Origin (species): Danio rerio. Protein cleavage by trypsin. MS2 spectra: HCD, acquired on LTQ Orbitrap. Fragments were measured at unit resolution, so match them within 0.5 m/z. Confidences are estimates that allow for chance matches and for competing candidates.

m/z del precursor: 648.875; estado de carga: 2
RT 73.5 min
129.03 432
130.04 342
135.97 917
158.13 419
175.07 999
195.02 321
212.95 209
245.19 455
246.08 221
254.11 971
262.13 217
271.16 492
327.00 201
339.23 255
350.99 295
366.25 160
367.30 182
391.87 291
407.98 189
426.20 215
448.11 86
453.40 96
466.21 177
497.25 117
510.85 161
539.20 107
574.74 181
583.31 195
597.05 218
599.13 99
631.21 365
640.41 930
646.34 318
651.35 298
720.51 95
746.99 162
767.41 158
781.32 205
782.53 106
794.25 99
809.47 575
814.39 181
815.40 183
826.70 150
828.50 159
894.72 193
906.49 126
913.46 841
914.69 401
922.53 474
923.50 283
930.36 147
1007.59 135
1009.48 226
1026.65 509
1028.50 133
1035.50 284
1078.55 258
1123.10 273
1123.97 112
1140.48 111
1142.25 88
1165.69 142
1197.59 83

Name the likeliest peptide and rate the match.
NRIVYYLLSR - 99%

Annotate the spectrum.
Y immonium = 135.97; y1-17 = 158.13; y1 = 175.07; b2-17 = 254.11; y2 = 262.13; b2 = 271.16; b3-18 = 366.25; b3-17 = 367.30; y6^2+ = 407.98; b4-17 = 466.21; b5 = 646.34; y5 = 651.35; b6 = 809.47; y6 = 814.39; y7 = 913.46; b7 = 922.53; b7 isotope = 923.50; a8 = 1007.59; y8 = 1026.65; b8 = 1035.50; y9-17 = 1165.69

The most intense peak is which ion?
m/z 175.07, ion y1, the last residue (R), charge 1+.